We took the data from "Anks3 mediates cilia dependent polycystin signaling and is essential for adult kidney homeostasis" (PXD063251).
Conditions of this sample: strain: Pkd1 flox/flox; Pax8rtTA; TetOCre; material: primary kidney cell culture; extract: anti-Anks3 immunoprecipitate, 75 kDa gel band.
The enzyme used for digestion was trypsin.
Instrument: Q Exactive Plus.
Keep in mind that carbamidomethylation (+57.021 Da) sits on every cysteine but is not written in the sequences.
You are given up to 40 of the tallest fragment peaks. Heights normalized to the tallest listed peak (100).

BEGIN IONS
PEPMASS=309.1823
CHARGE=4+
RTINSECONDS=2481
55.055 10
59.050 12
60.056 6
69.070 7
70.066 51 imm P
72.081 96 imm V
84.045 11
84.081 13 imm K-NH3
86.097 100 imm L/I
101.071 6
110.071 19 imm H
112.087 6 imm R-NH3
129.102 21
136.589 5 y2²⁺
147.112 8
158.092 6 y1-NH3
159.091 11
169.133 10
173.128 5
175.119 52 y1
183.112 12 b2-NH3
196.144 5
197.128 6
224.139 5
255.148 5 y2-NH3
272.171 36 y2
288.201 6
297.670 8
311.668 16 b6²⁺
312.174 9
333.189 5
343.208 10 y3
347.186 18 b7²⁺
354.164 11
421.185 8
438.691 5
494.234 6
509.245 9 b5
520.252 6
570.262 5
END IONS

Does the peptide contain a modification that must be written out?
Yes. On the peptide: deamidation on N3.

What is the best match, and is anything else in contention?
#1 AKN(+0.98)GHLAVVAPR (0.95)

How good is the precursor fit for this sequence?
m/z calculated: 309.1820. Resulting error: +0.9 ppm.

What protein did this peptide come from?
Unconventional myosin-Ic (Myo1c, Q9WTI7), residues 1048 to 1059.

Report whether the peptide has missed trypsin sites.
1; cleavage was missed after K2.